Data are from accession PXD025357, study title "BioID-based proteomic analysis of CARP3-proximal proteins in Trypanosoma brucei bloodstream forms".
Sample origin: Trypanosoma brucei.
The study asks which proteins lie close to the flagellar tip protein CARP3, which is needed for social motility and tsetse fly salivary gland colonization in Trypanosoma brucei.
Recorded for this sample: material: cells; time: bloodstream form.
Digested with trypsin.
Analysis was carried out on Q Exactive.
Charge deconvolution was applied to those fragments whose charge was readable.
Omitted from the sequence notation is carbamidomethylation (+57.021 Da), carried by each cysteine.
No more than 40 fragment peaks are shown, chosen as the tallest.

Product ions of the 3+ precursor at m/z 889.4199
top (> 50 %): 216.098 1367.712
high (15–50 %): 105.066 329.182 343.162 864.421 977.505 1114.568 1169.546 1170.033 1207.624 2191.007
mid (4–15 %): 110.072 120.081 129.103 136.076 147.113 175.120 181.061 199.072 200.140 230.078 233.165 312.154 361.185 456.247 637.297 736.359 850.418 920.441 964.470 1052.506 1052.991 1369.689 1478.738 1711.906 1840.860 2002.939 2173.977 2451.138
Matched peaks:
- y1, 175.120
- y3, 361.185
- y5, 637.297
- y6, 736.359
- y7, 864.421
- y8, 977.505
- y9, 1114.568
- y12, 1367.712
- y16^2+, 920.441
- y17, 2002.939
- y18^2+, 1052.506
- y19, 2191.007
- y20^2+, 1169.546
- y21, 2451.138
- b2, 216.098
- b3, 329.182
- y13-17, 1478.738
- y19-17, 2173.977
- b2-17, 199.072
- b3-17, 312.154
- internal DN, 230.078
- H immonium, 110.072
- F immonium, 120.081
- Y immonium, 136.076
Sequence: SQIFSTYS[Formyl]DNQPGVHIQVFEGER
Posterior probability: 85%
Chemical formula: C117H172N32O40
Mass error: -1.1 ppm
Share of listed intensity explained: 73%
Bond coverage: 14 of 22
Observed mass: 2665.238 Da
Order taken from the database: S1-Q2, S8-Q11, P12-V14, F19-E20, G21-E22